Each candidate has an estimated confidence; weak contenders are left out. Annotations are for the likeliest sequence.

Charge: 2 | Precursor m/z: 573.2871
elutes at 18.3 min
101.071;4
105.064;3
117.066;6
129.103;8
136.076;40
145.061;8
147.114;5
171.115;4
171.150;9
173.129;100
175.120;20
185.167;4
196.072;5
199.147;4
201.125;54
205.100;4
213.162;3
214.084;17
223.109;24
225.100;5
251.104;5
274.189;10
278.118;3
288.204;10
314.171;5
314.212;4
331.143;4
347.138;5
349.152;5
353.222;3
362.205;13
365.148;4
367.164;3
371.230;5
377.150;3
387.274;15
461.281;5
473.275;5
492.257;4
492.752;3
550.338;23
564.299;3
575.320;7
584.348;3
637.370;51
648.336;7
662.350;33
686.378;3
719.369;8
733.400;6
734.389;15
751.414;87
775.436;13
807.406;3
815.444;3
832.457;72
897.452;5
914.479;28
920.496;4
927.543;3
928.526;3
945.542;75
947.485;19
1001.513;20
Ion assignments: y6 (751.41) | y5 (637.37) | Y immonium (136.08) | y7 (914.48) | y4 (550.34) | y8 (1001.51) | y1 (175.12) | b3-18 (214.08) | y6-17 (734.39) | y3 (387.27) | y2 (274.19) | b2 (145.06) | a2 (117.07) | y6-18 (733.40) | int SYN-18 (347.14) | y7-17 (897.45) | y8-18^2+ (492.26) | int SYN (365.15) | b4-18 (377.15)
Putative peptide: GSSYNSYLVR (secure)
Formula: C50H76N14O17 | Calculated mass: 1144.5513 Da | Mass error: +7.3 ppm | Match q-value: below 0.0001 | Taxon: Acididesulfobacillus acetoxydans | Neutral mass: 1144.560 Da
Apparently also in the isolation window: TVLGLSNVSQK, 2+, precursor 573.33. Ions: y1 (147.11) | b2 (201.13) | b3 (314.21) | y3 (362.21) | b4 (371.23) | y5 (575.32) | y6 (662.35) | y7 (775.44) | y8 (832.46) | y9 (945.54)

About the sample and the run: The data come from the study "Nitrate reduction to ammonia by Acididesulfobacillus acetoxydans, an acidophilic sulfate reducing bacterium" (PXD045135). Sample organism: Acididesulfobacillus acetoxydans. Sample conditions: strain: DSM 29876; material: cells; medium: anoxic basal medium with glycerol and yeast extract; time: mid-exponential phase; treatment: nitrate as electron acceptor (20 mM nitrate). The enzyme used for digestion was trypsin. MS/MS on Orbitrap Exploris 480, fragmentation by HCD.